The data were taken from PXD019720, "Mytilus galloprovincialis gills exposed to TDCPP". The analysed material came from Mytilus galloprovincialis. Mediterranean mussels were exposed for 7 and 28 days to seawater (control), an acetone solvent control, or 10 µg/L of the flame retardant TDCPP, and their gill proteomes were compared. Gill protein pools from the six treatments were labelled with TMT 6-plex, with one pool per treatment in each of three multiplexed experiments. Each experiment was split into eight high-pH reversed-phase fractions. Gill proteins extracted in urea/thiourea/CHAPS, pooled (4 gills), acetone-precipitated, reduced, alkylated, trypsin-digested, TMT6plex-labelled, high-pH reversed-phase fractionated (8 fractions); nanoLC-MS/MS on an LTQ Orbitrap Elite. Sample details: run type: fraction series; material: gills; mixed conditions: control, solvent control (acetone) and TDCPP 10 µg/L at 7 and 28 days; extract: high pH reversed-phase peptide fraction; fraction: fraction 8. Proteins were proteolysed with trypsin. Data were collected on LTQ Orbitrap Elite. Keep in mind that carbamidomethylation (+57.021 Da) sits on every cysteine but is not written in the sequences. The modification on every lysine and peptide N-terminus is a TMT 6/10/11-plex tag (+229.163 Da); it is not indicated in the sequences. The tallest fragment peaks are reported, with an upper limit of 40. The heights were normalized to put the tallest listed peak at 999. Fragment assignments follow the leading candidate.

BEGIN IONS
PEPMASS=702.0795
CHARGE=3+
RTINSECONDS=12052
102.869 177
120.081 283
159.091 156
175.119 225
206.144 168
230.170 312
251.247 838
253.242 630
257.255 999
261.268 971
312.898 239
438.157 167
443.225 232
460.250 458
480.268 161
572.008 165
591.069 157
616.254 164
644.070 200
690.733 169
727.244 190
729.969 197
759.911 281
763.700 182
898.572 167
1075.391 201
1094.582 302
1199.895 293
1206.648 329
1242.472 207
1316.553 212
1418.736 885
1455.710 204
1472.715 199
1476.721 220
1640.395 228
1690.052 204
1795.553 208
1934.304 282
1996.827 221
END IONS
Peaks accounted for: Imm-F 120.081; y1 175.119; cleaved tag 230.170; y4-NH3 443.225; y4 460.250; b4 898.572; y10 1206.648; y12 1418.736
Proposed peptides:
#1 KVPDLLEMFIPSTR [highly likely, 90%]
Modifications: only the fixed ones
Elemental formula: C91[13C]8H164N20[15N]2O25S
Calculated mass: 2103.2168 Da
Mass error: -0.1 ppm
Matched intensity: 24%
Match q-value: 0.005
Taxon: Mytilus galloprovincialis
Observed mass: 2103.217 Da
Residues whose order the peaks leave open: K1-V2, P3-D4, L5-I10, P11-T13